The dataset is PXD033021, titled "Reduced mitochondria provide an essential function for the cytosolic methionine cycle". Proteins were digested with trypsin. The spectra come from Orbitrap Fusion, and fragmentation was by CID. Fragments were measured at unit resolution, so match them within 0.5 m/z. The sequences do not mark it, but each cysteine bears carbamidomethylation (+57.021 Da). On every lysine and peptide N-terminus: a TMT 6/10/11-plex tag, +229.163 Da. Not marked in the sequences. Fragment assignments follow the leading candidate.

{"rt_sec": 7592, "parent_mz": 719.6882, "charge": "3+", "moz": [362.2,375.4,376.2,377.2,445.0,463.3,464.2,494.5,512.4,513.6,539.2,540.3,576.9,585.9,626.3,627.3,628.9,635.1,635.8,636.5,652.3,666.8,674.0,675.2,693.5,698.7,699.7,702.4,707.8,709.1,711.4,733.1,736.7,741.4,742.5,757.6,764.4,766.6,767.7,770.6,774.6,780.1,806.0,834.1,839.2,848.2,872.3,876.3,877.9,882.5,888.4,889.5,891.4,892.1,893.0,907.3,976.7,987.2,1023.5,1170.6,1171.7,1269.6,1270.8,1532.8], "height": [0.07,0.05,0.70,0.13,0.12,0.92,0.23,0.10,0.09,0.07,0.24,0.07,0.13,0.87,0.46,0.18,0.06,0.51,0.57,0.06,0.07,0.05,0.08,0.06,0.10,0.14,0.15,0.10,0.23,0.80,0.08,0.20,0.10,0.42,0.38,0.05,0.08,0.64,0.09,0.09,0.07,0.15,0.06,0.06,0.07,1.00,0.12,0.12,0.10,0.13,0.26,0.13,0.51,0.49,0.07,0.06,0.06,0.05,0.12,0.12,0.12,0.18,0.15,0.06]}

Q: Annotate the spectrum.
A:
376.2,y1 +K
463.3,y2 +S
626.3,y3 +Y
741.4,y4 +D
888.4,y5 +F
445.0,y5 2+
494.5,y6 2+ +V
698.7,y9 2+ +DFM[+15.9949]
876.3,b6
1023.5,b7 +F
512.4,b7 2+
1170.6,b8 +M[+15.9949]
585.9,b8 2+
1269.6,b9 +V
635.8,b9 2+
709.1,b10 2+ +F
766.6,b11 2+ +D
848.2,b12 2+ +Y
891.4,b13 2+ +S
576.9,b8-H2O 2+
699.7,b10-H2O 2+
882.5,b13-H2O 2+
377.2,y1 iso1
464.2,y2 iso1
627.3,y3 iso1
889.5,y5 iso1
1270.8,b9 iso1

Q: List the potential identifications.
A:
#1 LDSESDFM[+15.9949]VFDYSK [99%]

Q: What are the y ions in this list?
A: y1, y2, y3, y4, y5, y6 and y9.